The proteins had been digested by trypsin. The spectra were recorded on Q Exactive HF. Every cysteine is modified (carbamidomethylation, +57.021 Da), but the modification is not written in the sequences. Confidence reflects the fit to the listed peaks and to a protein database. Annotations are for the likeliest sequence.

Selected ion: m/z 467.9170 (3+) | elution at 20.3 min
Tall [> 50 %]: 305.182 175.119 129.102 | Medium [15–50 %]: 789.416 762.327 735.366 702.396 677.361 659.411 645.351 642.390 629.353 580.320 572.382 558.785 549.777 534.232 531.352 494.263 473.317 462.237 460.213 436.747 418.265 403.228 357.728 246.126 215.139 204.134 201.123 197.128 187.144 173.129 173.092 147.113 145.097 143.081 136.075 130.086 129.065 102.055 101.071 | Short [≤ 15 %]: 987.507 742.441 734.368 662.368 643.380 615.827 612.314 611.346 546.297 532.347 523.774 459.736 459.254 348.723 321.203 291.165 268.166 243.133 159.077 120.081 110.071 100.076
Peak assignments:
m/z 102.055: imm(E)
m/z 145.097: a2
m/z 173.092: b2
m/z 175.119: y1
m/z 268.166: b3-18
m/z 436.747: y8^2+
m/z 462.237: p-17^3+
m/z 473.317: y4
m/z 494.263: y9^2+
m/z 549.777: y10-18^2+
m/z 558.785: y10^2+
m/z 572.382: y5
m/z 987.507: y9
Proposed sequence: ATLEDGNEVAVKR
Probability: 0.99
PTMs: none
Elemental formula: C58H100N18O22
Calculated mass: 1400.7260 Da
Precursor mass error: +2.3 ppm
Share of listed intensity explained: 22%
Backbone bonds with an ion: 7 of 12
Order taken from the database: A1-T2, G6-E8, A10-K12
Probably co-isolated: IKKGDTVQIITGK/3 at m/z 467.62, with y1 147.113, y2 204.134, y3 305.182, y4 418.265, y5 531.352, b7 742.441